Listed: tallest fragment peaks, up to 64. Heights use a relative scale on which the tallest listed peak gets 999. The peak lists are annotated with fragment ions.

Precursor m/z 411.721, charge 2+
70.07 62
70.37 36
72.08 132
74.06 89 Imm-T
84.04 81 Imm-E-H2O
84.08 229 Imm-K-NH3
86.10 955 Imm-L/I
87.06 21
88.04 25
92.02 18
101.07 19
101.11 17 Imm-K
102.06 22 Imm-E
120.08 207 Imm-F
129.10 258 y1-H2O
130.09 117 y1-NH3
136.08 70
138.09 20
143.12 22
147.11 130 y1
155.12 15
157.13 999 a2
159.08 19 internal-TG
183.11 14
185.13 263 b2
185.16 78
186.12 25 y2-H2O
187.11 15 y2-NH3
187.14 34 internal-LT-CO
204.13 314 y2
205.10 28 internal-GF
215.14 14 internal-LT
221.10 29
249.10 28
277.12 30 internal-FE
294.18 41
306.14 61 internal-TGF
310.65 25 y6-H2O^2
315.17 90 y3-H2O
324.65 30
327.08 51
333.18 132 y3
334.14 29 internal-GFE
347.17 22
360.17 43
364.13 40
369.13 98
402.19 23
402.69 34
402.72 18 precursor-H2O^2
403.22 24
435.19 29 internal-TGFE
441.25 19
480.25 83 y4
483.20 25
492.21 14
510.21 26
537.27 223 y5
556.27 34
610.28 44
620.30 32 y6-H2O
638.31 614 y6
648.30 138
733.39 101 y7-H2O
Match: ALTGFEGK (confidence 99%)
Modifications: none
Chemical formula: C37H59N9O12
Theoretical neutral mass: 821.4283 Da
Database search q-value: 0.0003
Species: Flavobacterium johnsoniae
Measured neutral mass: 821.427 Da

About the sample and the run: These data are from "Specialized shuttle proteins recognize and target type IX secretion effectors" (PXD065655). The sample was obtained from Flavobacterium johnsoniae. The sample: strain: CJ1827 (streptomycin-resistant derivative of ATCC 17061); material: cell lysate; medium: Casitone Yeast Extract (CYE); extract: anti-GFP co-immunoprecipitation after DSSO cross-linking. The proteins were cleaved with trypsin. The data come from Q Exactive Plus. Fragment m/z values are singly charged equivalents where a charge could be assigned, and as recorded otherwise.